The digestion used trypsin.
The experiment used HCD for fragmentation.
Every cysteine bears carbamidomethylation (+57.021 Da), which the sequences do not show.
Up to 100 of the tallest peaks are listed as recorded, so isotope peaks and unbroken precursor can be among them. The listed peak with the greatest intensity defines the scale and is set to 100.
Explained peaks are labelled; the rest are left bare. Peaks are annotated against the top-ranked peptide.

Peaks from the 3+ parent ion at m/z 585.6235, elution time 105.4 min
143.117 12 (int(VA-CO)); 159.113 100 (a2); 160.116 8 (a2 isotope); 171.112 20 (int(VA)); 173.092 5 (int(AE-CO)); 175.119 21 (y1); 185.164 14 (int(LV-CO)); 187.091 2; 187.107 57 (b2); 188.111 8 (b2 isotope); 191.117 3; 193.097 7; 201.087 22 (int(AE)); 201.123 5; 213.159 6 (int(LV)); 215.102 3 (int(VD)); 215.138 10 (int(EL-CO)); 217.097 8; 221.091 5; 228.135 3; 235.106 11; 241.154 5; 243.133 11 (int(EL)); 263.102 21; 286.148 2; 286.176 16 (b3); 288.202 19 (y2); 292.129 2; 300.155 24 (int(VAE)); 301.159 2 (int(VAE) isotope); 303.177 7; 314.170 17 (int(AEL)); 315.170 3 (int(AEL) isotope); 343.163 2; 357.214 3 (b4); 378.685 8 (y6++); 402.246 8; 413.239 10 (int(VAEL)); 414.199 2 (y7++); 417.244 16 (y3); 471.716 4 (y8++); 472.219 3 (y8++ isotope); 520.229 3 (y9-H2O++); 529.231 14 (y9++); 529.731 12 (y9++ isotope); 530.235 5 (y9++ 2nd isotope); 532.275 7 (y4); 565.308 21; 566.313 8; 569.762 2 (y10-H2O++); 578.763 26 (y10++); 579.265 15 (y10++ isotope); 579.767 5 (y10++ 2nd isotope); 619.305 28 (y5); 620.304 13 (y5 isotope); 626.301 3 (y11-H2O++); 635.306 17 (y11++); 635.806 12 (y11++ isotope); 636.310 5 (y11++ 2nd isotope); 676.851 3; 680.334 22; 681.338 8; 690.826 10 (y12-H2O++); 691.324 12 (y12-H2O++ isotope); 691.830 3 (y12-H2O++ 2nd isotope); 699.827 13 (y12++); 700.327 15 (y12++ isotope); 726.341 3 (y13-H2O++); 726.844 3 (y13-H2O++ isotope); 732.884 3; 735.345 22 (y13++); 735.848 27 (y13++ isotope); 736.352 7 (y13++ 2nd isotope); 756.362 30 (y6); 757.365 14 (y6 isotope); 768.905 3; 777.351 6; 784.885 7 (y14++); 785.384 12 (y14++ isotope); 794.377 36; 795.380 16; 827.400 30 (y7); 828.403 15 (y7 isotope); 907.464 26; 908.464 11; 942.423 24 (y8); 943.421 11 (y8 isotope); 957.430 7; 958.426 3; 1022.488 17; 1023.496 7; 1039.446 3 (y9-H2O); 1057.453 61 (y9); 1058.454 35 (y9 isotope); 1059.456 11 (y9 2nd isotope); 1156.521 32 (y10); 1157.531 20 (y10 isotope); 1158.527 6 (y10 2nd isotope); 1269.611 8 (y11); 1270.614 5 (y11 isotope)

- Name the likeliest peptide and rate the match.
  SVVAELVDDAHSDELR
Probability: 99%

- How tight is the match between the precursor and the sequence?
  Calculated m/z 585.6234 implies an error of +0.2 ppm.

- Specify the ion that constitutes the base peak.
  For m/z 159.113, the assignment is a2: the first 2 residues (SV), charge 1+, minus CO.